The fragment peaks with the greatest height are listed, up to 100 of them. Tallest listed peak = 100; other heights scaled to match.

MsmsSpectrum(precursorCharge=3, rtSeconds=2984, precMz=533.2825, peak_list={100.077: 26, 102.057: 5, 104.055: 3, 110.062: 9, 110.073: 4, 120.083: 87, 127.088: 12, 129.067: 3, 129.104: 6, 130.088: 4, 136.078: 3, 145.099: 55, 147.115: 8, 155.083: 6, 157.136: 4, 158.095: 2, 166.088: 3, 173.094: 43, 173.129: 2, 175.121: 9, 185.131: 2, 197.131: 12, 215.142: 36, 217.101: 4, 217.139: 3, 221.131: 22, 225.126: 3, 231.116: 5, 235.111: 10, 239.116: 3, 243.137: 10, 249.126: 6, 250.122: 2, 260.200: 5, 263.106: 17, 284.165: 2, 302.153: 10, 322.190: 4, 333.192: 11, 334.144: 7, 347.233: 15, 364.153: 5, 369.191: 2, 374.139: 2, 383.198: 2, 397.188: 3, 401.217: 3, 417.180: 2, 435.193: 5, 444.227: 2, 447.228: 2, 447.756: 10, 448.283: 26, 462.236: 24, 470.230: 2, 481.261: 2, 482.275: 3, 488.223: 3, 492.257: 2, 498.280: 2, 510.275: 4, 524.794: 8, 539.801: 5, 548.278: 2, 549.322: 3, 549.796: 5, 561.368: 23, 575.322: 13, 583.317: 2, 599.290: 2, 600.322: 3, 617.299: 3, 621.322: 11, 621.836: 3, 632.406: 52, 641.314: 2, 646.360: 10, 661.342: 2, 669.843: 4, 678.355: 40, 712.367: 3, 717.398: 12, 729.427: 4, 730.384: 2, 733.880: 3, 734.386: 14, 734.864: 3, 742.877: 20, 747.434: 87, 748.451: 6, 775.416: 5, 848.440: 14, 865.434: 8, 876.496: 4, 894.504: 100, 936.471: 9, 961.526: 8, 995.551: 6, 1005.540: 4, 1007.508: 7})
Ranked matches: {"LENYFRPEFLNR": 0.98}
Modified residues: none | Formula: C74H108N20O20 | Theoretical neutral mass: 1596.8049 Da | Precursor error: +13.0 ppm | Matched intensity: 18% | Neutral mass: 1596.826 Da | Order not fixed by the main ion series: N3-Y4, F5-R6, P7-E8, F9-N11
Assignments: y1 (175.121) | y4 (549.322) | y6 (775.416) | y8++ (539.801) | y11++ (742.877) | b2 (243.137) | b11++ (712.367) | y1-NH3 (158.095) | y5-NH3 (661.342) | y10-NH3++ (669.843) | y11-H2O++ (733.880) | b2-H2O (225.126) | a2 (215.142) | E immonium (102.057) | F immonium (120.083) | Y immonium (136.078)
Further peaks fit a co-eluting peptide: ATFDALTSLK, charge 2, m/z 533.80; its peaks: y1 (147.115) | b2 (173.094) | y2 (260.200) | y3 (347.233) | b4 (435.193) | y4 (448.283) | y5 (561.368) | y6 (632.406) | y7 (747.434) | y8 (894.504) | y9 (995.551)

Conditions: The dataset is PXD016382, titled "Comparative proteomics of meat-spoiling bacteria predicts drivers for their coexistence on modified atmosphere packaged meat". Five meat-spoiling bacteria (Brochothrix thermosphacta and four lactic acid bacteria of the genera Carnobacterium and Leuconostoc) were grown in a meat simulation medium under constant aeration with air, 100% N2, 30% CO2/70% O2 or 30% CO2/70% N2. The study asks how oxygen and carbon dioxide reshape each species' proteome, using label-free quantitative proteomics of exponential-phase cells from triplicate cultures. Conditions of this sample: material: bacterial cells; medium: meat simulation medium; time: exponential growth phase. Protease used: trypsin. Instrument and fragmentation method: Q Exactive HF-X, HCD.